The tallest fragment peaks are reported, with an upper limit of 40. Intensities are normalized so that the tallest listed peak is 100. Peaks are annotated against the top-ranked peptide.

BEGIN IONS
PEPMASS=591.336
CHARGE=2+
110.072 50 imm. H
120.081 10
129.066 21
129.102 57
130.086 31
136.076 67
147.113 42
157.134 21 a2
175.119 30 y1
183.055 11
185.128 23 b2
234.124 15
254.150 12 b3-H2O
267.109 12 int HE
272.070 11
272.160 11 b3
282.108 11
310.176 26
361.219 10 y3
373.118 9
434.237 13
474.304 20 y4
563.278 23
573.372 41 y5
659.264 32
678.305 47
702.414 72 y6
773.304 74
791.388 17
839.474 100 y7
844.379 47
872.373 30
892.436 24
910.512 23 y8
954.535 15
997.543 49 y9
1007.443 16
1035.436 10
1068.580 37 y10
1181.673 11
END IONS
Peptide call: IASAHEVIVSR
ID confidence: 0.99
Lower-ranked matches: none close
Modified residues: none | Calculated monoisotopic mass: 1180.6564 Da | Cleavages seen: 9 of 10

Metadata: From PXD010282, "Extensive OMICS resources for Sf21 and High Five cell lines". Organisms in this study: Spodoptera frugiperda and Trichoplusia ni. Digestion was done with trypsin. Charge deconvolution was applied to those fragments whose charge was readable.